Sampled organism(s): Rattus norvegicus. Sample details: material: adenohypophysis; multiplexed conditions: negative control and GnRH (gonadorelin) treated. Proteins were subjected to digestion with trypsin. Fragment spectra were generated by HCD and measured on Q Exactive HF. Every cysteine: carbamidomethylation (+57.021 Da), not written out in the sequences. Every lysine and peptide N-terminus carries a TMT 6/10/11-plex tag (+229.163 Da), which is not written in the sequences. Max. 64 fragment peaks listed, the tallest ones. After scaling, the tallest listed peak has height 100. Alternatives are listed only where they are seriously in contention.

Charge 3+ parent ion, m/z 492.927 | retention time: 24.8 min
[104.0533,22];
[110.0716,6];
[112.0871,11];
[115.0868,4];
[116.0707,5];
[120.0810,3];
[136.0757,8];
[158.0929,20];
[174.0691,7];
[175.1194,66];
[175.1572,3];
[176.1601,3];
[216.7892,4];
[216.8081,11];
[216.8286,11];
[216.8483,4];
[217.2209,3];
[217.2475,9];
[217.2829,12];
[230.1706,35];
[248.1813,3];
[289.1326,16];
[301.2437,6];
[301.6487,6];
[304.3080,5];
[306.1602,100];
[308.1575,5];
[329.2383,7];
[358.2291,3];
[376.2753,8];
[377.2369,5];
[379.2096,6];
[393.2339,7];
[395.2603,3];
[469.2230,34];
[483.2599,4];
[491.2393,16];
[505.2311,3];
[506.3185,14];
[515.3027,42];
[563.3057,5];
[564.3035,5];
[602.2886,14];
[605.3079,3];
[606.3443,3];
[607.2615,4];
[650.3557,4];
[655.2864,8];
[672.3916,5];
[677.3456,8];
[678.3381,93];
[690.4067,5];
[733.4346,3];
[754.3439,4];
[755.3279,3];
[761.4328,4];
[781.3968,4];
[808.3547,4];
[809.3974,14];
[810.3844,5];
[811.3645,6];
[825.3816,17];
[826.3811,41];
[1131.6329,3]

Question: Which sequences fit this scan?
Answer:
  YLPSANPSENR (99%)

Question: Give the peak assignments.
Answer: {"112.0871": "imm(R-NH3)", "136.0757": "imm(Y)", "158.0929": "y1-NH3", "175.1194": "y1", "230.1706": "whole tag", "301.6487": "y5^2", "393.2339": "b1", "505.2311": "y4", "506.3185": "b2", "602.2886": "y5", "672.3916": "b4-H2O", "690.4067": "b4", "761.4328": "b5"}

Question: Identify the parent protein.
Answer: Rho-associated protein kinase 1 (Rock1, Q63644), residues 405 to 415.